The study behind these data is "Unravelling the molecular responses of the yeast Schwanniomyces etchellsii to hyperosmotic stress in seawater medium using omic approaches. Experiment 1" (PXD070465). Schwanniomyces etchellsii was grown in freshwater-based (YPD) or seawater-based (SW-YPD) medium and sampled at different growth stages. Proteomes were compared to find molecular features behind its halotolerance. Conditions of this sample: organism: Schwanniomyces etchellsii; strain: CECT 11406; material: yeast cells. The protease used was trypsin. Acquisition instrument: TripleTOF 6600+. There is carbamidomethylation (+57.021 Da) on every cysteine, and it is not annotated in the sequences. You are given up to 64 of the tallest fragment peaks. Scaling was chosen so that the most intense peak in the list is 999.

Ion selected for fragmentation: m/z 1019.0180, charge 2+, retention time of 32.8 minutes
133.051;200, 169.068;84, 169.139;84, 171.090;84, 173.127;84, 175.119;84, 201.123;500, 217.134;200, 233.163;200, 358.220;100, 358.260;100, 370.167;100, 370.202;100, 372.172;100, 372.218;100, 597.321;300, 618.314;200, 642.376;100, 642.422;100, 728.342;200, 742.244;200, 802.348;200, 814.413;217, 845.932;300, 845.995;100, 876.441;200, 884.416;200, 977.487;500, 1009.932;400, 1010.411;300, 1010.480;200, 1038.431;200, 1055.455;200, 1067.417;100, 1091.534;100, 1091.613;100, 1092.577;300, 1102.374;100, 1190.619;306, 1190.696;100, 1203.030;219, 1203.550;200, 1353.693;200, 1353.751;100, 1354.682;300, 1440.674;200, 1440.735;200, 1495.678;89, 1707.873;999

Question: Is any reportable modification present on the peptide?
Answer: No.

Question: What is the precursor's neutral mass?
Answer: 2036.021 Da, which is the difference m/z − 1.00728 multiplied by 2.

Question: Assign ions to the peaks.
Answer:
| m/z | ion |
|---|---|
| 175.119 | y1 +R |
| 876.441 | y7 |
| 977.487 | y8 +T |
| 1091.534 | y9 +N |
| 1190.619 | y10 +V |
| 1353.693 | y11 +Y |
| 1440.735 | y12 +S |
| 1707.873 | y15 +PGL |
| 201.123 | b2 +TV |
| 597.321 | b6 |
| 845.932 | y15-NH3(2+) |
| 173.127 | a2 |

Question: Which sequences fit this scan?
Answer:
- TVEPGLSYVNTWSESLVR (99%)

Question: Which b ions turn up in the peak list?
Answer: b2 and b6.

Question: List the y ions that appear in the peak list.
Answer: y1, y7, y8, y9, y10, y11, y12 and y15.

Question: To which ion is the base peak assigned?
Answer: The peak at m/z 1707.873 belongs to y15, i.e. the last 15 residues (PGLSYVNTWSESLVR), charge 1+.